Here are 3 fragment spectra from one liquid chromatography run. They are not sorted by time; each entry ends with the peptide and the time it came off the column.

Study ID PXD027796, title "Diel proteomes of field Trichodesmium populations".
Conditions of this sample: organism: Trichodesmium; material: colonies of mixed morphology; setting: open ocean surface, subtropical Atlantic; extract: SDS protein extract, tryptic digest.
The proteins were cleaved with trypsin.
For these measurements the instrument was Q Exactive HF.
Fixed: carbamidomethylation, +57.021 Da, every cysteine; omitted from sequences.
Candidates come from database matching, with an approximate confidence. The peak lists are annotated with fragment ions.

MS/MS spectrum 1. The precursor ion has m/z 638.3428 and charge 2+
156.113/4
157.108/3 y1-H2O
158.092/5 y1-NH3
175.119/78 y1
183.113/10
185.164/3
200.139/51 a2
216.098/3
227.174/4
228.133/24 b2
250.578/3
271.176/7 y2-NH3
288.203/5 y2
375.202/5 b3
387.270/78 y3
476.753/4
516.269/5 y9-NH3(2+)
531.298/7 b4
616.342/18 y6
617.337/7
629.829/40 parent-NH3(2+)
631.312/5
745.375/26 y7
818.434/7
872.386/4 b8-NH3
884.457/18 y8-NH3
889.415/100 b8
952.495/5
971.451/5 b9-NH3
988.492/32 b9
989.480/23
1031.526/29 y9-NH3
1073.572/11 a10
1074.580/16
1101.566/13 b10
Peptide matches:
* NLFREGGDVIR (0.99)
RT (min): 99.9

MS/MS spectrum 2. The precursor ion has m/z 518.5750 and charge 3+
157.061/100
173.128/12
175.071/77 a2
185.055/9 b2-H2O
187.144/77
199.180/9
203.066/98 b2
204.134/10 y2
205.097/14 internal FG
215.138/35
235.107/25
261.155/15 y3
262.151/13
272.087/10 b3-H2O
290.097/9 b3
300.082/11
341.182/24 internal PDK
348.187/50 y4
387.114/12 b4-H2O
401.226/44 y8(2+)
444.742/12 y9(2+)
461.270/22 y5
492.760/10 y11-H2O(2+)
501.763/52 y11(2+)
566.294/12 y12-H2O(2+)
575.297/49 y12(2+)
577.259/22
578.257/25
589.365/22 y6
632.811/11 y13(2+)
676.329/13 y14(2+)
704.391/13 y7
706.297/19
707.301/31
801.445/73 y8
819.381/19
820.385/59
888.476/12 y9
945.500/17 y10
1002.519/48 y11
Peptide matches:
* SDSDFGGSPDKISGGK (0.99)
RT (min): 59.5

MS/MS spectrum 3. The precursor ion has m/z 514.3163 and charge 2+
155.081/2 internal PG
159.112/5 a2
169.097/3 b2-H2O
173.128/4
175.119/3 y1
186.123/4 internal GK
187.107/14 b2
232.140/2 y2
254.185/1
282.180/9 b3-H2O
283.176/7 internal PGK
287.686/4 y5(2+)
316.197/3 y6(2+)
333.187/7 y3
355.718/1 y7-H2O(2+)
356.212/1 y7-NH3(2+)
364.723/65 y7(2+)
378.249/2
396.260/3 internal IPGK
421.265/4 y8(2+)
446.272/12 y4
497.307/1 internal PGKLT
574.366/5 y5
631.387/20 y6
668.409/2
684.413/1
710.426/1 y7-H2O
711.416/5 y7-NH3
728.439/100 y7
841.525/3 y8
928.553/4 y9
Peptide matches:
* VSIPGKLTGR (0.99)
RT (min): 74.2